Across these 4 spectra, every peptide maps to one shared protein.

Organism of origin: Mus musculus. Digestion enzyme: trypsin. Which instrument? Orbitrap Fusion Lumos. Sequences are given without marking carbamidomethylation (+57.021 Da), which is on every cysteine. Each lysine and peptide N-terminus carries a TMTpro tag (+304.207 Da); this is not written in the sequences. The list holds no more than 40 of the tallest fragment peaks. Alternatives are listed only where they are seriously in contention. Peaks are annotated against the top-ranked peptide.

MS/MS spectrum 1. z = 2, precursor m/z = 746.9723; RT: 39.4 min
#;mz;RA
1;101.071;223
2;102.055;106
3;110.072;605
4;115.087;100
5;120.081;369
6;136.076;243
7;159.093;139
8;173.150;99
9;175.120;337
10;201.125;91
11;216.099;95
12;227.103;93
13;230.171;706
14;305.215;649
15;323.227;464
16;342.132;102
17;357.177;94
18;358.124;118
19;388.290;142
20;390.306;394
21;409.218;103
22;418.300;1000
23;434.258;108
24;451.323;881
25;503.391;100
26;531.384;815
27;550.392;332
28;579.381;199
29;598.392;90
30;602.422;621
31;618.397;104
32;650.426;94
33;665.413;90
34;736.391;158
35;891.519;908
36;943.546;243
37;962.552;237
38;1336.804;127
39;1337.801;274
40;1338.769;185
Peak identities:
| m/z | ion |
|---|---|
| 451.323 | y1+ +K |
| 550.392 | y2+ +V |
| 665.413 | y3+ +D |
| 891.519 | y5+ +PE |
| 962.552 | y6+ +A |
| 418.300 | b1+ +L |
| 531.384 | b2+ +L |
| 602.422 | b3+ +A |
| 943.546 | b6+ +PED |
| 390.306 | a1+ |
| 503.391 | a2+ |
| 227.103 | internal-PE |
| 342.132 | internal-PED |
| 102.055 | imm E |
| 305.215 | cleaved tag |
Match: LLAPEDVK (99%)

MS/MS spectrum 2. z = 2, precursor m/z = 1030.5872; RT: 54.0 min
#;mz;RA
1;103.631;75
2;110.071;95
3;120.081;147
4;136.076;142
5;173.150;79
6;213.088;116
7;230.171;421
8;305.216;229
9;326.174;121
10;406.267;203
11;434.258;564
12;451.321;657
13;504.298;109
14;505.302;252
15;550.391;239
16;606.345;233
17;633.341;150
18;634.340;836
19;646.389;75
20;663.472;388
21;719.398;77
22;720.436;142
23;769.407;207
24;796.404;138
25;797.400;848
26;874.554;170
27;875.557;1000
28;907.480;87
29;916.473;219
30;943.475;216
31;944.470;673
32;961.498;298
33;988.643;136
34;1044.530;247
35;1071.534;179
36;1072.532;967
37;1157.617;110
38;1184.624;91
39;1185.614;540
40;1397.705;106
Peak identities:
| m/z | ion |
|---|---|
| 451.321 | y1+ +K |
| 550.391 | y2+ +V |
| 663.472 | y3+ +L |
| 875.557 | y5+ +PD |
| 988.643 | y6+ +L |
| 434.258 | b1+ +E |
| 505.302 | b2+ +A |
| 634.340 | b3+ +E |
| 797.400 | b4+ +Y |
| 944.470 | b5+ +F |
| 1072.532 | b6+ +Q |
| 1185.614 | b7+ +L |
| 1397.705 | b9+ +PD |
| 406.267 | a1+ |
| 606.345 | a3+ |
| 769.407 | a4+ |
| 916.473 | a5+ |
| 1044.530 | a6+ |
| 1157.617 | a7+ |
| 213.088 | internal-PD |
| 326.174 | internal-LPD |
| 120.081 | imm F |
| 136.076 | imm Y |
| 305.216 | cleaved tag |
Match: EAEYFQLPDLVK (99%)

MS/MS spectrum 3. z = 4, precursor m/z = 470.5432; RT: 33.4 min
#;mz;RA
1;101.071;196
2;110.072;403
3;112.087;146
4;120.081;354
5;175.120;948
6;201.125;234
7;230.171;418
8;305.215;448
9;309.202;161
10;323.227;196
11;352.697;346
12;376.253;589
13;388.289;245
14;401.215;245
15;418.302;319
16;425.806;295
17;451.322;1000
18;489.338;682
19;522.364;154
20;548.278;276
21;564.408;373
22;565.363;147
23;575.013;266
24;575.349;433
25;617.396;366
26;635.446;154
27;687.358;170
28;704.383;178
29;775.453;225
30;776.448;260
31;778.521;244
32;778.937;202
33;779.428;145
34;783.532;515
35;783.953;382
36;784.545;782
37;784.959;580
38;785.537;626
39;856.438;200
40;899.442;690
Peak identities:
| m/z | ion |
|---|---|
| 175.120 | y1+ +R |
| 401.215 | y3+ +PE |
| 548.278 | y4+ +F |
| 704.383 | y5+ +R |
| 352.697 | y5++ |
| 418.302 | b1+ +I |
| 425.806 | b2++ +K |
| 687.358 | y5-NH3+ |
| 899.442 | y7-NH3+ |
| 522.364 | b4-NH3++ |
| 112.087 | imm R-NH3 |
| 120.081 | imm F |
| 305.215 | cleaved tag |
Match: IKIPDRFPER (99%)

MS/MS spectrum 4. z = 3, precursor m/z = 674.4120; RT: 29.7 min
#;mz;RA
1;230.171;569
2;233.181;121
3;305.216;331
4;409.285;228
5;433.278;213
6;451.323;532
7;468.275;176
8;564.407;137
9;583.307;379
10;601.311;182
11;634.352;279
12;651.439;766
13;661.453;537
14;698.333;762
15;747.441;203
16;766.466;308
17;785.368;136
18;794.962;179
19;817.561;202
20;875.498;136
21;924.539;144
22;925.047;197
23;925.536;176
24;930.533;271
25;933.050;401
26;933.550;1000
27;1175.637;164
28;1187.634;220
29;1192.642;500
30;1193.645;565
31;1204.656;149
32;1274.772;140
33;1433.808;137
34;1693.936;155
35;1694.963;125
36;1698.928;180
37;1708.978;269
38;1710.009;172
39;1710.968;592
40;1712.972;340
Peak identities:
| m/z | ion |
|---|---|
| 451.323 | y1+ +K |
| 564.407 | y2+ +I |
| 661.453 | y3+ +P |
| 817.561 | y4+ +R |
| 409.285 | y4++ |
| 1274.772 | y8+ |
| 433.278 | b1+ +Q |
| 634.352 | b3+ +SN |
| 747.441 | b4+ +I |
| 875.498 | b5+ +Q |
| 1204.656 | b8+ +TLD |
| 1187.634 | b8-NH3+ |
| 305.216 | cleaved tag |
Match: QSNIQTLDRPIK (90%)

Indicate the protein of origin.
BTB/POZ domain-containing protein KCTD16 (Kctd16, Q5DTY9).

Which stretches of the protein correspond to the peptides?
EAEYFQLPDLVK (109-120), LLAPEDVK (121-128), QSNIQTLDRPIK (335-346), IKIPDRFPER (404-413).

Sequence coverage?
Coverage by residue: 42 of 427 (10%).